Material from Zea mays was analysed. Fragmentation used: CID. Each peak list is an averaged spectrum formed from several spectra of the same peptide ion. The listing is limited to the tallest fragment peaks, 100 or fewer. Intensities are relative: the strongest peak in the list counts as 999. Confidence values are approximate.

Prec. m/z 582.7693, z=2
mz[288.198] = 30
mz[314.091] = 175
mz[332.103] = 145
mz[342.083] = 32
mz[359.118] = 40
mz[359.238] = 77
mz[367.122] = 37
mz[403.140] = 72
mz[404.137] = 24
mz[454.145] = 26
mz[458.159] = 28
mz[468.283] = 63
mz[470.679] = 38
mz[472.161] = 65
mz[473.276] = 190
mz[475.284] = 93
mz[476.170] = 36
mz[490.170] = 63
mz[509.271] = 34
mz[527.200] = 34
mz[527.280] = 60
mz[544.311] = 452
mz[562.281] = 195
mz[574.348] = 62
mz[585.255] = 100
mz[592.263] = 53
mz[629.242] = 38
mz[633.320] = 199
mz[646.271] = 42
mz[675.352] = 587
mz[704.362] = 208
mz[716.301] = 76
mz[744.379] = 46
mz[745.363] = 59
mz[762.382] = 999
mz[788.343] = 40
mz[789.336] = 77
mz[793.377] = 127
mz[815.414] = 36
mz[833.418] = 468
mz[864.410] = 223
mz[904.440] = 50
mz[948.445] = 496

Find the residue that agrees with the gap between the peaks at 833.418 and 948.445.
The difference is 115.027, which corresponds to aspartate (D), residue mass 115.027.

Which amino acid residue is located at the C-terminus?
Residue: arginine (R).

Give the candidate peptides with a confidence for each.
DTDASMANALR
Assignment confidence: 99%

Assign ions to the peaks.
y2 = 288.198; b3-18 = 314.091; b3 = 332.103; y3 = 359.238; b4 = 403.140; b4 iso1 = 404.137; b5-18 = 472.161; y4 = 473.276; b5 = 490.170; y5 = 544.311; y6 = 675.352; y7 = 762.382; y8-18 = 815.414; y8 = 833.418; y9 = 948.445

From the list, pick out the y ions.
y2, y3, y4, y5, y6, y7, y8 and y9.

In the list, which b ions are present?
b3, b4 and b5.